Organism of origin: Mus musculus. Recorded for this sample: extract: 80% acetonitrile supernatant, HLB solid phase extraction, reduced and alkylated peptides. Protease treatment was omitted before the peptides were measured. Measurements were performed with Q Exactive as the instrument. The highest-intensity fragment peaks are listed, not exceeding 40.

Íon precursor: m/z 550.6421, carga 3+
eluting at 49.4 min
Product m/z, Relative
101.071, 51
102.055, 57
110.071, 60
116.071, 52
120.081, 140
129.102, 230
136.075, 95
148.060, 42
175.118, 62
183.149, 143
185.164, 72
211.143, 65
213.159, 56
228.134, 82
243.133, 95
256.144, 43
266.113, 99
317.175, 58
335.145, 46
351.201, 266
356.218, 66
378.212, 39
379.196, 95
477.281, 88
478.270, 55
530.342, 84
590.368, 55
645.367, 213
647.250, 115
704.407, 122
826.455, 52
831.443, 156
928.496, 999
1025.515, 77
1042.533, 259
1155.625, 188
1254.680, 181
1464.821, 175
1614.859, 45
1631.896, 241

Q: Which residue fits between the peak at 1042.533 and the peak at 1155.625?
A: Measured gap 113.092 versus residue mass 113.084: a match to leucine or isoleucine (L/I).

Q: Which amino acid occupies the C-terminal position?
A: R = arginine.

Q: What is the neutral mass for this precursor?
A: It comes to 1648.904 Da, via (m/z − 1.00728) × 3.

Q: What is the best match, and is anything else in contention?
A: QGPIVLNPWDQVKR
Confidence: very strong, 99%

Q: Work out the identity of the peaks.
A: [(928.496, "y7"), (1042.533, "y8"), (645.367, "y5"), (1155.625, "y9"), (1254.680, "y10"), (1464.821, "y12"), (831.443, "y6"), (183.149, "internal PI-CO"), (704.407, "b7-H2O"), (266.113, "b3-NH3"), (379.196, "b4-NH3"), (477.281, "b5-H2O"), (530.342, "y4"), (228.134, "internal LN"), (1025.515, "y8-NH3"), (185.164, "internal IV-CO"), (211.143, "internal PI"), (175.118, "y1"), (213.159, "internal IV"), (478.270, "b5-NH3"), (590.368, "b6-H2O"), (101.071, "a1"), (378.212, "b4-H2O")]

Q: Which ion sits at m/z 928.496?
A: Ion: y7. m/z: 928.496. Corresponds to the last 7 residues (PWDQVKR), charge 1+.

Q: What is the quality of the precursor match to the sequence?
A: The deviation from the calculated m/z of 550.6423 is -0.3 ppm.